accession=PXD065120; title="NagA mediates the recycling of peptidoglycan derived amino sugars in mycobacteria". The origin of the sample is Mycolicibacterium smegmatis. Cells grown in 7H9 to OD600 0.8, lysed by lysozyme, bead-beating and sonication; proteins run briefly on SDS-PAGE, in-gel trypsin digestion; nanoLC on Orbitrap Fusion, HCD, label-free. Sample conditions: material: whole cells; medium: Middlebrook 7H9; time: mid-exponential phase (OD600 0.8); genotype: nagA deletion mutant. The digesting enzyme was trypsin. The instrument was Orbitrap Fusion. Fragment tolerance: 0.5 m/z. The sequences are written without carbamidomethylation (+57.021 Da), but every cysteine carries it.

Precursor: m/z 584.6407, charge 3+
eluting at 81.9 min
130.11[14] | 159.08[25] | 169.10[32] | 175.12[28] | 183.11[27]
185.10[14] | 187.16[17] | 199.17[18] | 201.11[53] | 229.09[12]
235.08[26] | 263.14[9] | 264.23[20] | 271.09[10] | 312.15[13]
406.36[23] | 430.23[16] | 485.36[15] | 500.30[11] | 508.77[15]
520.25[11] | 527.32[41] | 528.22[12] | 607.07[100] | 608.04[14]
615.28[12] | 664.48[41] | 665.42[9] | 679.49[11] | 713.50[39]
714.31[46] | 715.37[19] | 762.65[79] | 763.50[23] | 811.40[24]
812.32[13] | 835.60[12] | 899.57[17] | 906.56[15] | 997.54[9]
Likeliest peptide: EVPVDLRDDWPAALR
Match probability: 99%
Other candidates: none in contention
Chemical formula: C78H122N22O24
Calculated mass: 1750.9002 Da
Error: +0.0 ppm
Cleavages seen: 8 of 14
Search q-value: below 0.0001
Source protein: Putative S-adenosyl-L-methionine-dependent methyltransferase MSMEG_0614/MSMEI_0598 (MSMEG_0614, A0QQ37)
Order not shown by the fragments: E1-V2, L6-D9, A12-L14
Ion assignments:
ion	m/z
W immonium	159.08
y(1)	175.12
a(2)	201.11
b(2)	229.09
y(5)^2+	264.23
y(2)-NH3 or b(5)^2+	271.09
y(4)	430.23
y(13)^3+	508.77
b(9)^2+	520.25
y(5)	527.32
y(5) 13C	528.22
y(10)^2+	607.07
y(11)^2+	664.48
y(6)	713.50
y(12)^2+	714.31
y(13)^2+	762.65
b(8)-H2O	906.56